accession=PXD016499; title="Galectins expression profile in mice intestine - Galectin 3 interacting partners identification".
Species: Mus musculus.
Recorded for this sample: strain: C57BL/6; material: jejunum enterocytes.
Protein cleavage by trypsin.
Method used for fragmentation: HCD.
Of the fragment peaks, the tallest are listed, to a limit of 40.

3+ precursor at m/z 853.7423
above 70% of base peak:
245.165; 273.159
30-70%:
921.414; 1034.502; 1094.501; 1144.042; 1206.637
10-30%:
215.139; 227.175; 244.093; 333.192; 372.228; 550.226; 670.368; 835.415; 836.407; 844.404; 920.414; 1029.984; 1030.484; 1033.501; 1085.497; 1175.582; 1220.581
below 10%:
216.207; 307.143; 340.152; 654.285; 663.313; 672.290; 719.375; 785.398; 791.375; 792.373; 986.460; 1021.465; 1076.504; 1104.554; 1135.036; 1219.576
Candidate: (+26)-VFVESSETVDHQAAFTDSHLWK (very low)
Measured neutral mass: 2558.205 Da
Peak annotations: {"a2": 245.165, "b2": 273.159, "y2": 333.192, "b3": 372.228, "y5": 670.368, "y6": 785.398, "y17 2+": 986.460, "y18-NH3 2+": 1021.465, "y18 2+": 1029.984, "y18 2+ 13C": 1030.484, "y8": 1033.501, "y8 13C": 1034.502, "y19-H2O 2+": 1085.497, "y19 2+": 1094.501, "y9": 1104.554, "y20-H2O 2+": 1135.036, "y20 2+": 1144.042, "y10": 1175.582}